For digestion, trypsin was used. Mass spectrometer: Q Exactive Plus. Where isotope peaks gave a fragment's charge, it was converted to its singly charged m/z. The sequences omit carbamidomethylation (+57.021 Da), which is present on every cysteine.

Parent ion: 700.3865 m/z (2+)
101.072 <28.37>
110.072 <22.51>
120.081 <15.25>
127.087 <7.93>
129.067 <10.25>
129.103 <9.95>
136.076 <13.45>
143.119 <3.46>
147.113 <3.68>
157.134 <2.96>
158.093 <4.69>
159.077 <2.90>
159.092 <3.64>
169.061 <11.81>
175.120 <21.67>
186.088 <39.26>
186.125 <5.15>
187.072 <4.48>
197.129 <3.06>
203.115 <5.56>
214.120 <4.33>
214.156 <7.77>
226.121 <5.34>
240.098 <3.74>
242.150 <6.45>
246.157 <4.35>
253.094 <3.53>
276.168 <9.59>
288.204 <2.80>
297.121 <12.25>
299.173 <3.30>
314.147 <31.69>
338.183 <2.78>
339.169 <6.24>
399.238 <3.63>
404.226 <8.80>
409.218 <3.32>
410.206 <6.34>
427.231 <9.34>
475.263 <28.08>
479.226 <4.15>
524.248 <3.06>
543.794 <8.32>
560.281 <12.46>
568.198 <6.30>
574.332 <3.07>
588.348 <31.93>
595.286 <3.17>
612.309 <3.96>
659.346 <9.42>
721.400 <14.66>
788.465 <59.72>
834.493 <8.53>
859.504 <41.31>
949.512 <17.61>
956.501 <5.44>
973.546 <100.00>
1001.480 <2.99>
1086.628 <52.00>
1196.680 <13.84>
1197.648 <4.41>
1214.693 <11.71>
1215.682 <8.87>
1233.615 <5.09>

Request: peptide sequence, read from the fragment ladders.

With a charge of 2+, the precursor at m/z 700.3865 amounts to 1398.758 Da as a neutral molecule.

y series, C-terminal residue first, counted from water plus a proton (19.018):
y1 175.120: +156.102 = R
y2 276.168: +101.048 = T
y3 404.226: +128.058 = Q
y4 475.263: +71.037 = A
y5 588.348: +113.085 = L/I
y7 788.465: +200.117 = a mass that would fit L/I + S, or T + V
y8 859.504: +71.039 = A
y9 973.546: +114.042 = N
y10 1086.628: +113.082 = L/I
y11 1214.693: +128.065 = Q
What remains between the final y ion and the whole peptide (MH+)? 185.07 = a mass that would fit A + N, or G + Q

The b ladder begins at 1.007 (a proton) and is read from the N-terminus:
b2 186.088: +185.081 = a mass that would fit A + N, or G + Q
b3 314.147: +128.059 = Q
b4 427.231: +113.084 = L/I
b6 612.309: +185.078 = a mass that would fit A + N, or G + Q

The steps fix [185.081 Da]QLNA[200.117 Da]LAQTR, where a mass stands for residues that they leave open. L is written for L/I.

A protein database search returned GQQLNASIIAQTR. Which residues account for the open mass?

GQ weighs 185.080, for the gap of 185.081.
SI weighs 200.116, for the gap of 200.117.
The whole peptide comes to 1398.758 Da, against 1398.758 measured.

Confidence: 99%
Annotated peaks: 101.072 imm(Q), 158.093 a2, 159.077 internal AS, 169.061 b2-NH3, 175.120 y1, 186.088 b2, 214.156 internal QL-CO, 242.150 internal QL, 276.168 y2, 297.121 b3-NH3, 299.173 internal LNA, 314.147 b3, 399.238 a4, 404.226 y3, 409.218 b4-H2O, 410.206 b4-NH3, 427.231 b4, 475.263 y4, 524.248 b5-NH3, 588.348 y5, 595.286 b6-NH3, 612.309 b6, 788.465 y7, 859.504 y8, 973.546 y9, 1086.628 y10, 1196.680 y11-H2O, 1214.693 y11